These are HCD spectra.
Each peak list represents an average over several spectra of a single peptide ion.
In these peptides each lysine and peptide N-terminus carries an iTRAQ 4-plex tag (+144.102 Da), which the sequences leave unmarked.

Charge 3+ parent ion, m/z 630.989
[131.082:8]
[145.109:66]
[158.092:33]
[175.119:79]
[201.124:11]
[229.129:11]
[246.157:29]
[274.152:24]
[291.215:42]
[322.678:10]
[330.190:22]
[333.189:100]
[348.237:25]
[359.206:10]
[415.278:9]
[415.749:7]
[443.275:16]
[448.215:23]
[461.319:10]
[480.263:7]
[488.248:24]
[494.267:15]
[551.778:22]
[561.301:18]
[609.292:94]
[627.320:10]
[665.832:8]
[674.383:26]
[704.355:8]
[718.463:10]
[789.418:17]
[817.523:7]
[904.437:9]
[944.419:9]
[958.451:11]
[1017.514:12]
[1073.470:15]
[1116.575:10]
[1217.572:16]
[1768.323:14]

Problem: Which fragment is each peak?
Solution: 175.119 = y1; 246.157 = y2; 333.189 = y3; 448.215 = y4; 561.301 = y5; 674.383 = y6; 789.418 = y7; 904.437 = y8; 274.152 = b1; 488.248 = b3; 322.678 = b4^2; 494.267 = b7^2; 551.778 = b8^2; 1217.572 = b9; 609.292 = b9^2; 665.832 = b10^2; 158.092 = y1-17; 229.129 = y2-17; 627.320 = b4-17; 145.109 = tag ion

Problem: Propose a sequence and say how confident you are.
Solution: EVDRTLEDDIIDSAR
Estimated probability: 99%

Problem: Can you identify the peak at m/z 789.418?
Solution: m/z 789.418 is y7: the last 7 residues (DIIDSAR), charge 1+.

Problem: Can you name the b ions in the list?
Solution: b1, b3, b4, b7, b8, b9 and b10.

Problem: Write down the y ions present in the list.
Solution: y1, y2, y3, y4, y5, y6, y7 and y8.

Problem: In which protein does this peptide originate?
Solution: Ribonuclease J (RNJ, Q84W56), residues 716 to 730.